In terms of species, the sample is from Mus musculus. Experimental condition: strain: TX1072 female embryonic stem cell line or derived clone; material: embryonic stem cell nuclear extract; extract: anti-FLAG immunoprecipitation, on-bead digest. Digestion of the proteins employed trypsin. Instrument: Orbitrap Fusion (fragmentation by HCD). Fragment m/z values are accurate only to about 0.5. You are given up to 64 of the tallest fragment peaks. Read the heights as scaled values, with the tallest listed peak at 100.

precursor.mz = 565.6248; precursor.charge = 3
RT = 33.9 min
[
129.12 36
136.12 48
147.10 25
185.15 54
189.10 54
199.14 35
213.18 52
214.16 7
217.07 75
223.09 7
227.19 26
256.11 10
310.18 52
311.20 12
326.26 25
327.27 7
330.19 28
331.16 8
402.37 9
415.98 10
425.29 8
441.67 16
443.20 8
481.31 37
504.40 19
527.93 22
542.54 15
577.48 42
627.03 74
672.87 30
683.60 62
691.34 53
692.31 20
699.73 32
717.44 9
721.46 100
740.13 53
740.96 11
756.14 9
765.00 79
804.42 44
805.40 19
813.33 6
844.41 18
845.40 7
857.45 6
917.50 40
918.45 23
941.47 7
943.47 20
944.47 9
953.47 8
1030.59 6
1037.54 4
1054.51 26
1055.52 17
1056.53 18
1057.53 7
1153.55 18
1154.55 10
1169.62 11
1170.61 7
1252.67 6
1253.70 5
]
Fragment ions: 147.10 (y1), 310.18 (y2), 213.18 (y3²⁺), 953.47 (y7), 1054.51 (y8), 527.93 (y8²⁺), 1153.55 (y9), 577.48 (y9²⁺), 627.03 (y10²⁺), 683.60 (y11²⁺), 740.13 (y12²⁺), 804.42 (y13²⁺), 217.07 (b2), 330.19 (b3), 443.20 (b4), 129.12 (y1-H2O), 1037.54 (y8-NH3), 189.10 (a2), 425.29 (y3 or b4-H2O), 136.12 (immonium Y), 1055.52 (y8 iso1), 1154.55 (y9 iso1)
Assignment: SELLVVTQERDDYK (almost certain)
Calculated monoisotopic mass: 1693.8523 Da
Explained intensity: 47%
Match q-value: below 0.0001
Neutral mass: 1693.853 Da
Order taken from the database: Q8-D11